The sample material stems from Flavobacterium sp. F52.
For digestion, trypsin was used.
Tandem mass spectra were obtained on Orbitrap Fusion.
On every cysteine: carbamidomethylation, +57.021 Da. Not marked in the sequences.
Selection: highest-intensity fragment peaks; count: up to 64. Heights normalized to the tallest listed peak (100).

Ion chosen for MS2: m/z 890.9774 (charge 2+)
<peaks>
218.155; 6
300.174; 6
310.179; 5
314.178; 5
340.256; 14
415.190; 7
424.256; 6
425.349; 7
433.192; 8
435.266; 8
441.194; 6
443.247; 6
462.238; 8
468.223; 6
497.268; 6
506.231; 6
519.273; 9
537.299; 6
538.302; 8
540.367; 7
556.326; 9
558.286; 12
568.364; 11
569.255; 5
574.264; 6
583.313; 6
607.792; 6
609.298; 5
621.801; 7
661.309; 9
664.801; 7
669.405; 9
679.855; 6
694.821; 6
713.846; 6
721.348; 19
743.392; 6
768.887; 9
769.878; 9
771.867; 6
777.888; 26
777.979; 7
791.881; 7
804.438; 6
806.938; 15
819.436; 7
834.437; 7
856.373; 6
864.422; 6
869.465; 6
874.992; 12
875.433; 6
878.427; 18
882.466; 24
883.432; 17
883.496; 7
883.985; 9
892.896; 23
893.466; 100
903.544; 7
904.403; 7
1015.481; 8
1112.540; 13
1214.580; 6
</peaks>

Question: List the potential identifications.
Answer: {"LIILDTPHPDENIYK": "99%"}

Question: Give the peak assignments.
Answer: 777.888 (y13(2+)), 882.466 (precursor-NH3(2+)), 721.348 (y12(2+)), 878.427 (y7), 340.256 (b3), 1112.540 (y9), 568.364 (b5), 669.405 (b6), 768.887 (y13-H2O(2+)), 1015.481 (y8), 664.801 (y11(2+)), 834.437 (y14(2+)), 903.544 (b8), 443.247 (internal ILDT), 537.299 (y4), 679.855 (b12(2+)), 310.179 (y2), 569.255 (internal PDENI)

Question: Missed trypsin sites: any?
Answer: None were missed.

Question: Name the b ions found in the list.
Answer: b3, b5, b6, b8 and b12.